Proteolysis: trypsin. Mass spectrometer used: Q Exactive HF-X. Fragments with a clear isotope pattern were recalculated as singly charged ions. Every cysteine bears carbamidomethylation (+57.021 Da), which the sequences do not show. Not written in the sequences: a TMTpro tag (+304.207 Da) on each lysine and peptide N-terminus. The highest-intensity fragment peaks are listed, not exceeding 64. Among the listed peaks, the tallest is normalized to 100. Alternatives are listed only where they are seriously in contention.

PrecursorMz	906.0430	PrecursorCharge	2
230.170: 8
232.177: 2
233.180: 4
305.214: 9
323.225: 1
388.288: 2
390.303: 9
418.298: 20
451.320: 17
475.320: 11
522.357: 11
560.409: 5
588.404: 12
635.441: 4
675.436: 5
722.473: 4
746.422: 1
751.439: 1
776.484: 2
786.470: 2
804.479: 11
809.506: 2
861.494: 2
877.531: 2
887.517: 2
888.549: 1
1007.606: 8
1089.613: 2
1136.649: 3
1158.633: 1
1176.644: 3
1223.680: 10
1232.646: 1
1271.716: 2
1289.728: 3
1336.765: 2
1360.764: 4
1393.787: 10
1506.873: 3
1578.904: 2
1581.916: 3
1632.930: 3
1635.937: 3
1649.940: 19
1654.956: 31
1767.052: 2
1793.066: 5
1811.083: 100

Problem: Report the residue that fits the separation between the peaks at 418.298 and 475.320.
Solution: The residue mass of glycine (G) is 57.021, which matches the gap of 57.022.

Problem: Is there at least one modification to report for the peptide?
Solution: No modification to report.

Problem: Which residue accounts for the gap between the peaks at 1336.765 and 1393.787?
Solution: Gap of 57.022 observed, consistent with residue mass 57.021 for glycine (G).

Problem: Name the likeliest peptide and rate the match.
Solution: {"IGISETPSSLAK": "high"}

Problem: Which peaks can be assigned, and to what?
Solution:
305.214,whole tag
390.303,a1
418.298,b1
451.320,y1
475.320,b2
522.357,y2
560.409,a3
588.404,b3
635.441,y3
675.436,b4
722.473,y4
776.484,a5
786.470,b5-H2O
804.479,b5
809.506,y5
887.517,b6-H2O
888.549,y6-H2O
1007.606,y7
1089.613,b8
1136.649,y8
1158.633,b9-H2O
1176.644,b9
1223.680,y9
1271.716,b10-H2O
1289.728,b10
1336.765,y10
1360.764,b11
1393.787,y11
1811.083,precursor

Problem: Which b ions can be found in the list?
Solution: b1, b2, b3, b4, b5, b8, b9, b10 and b11.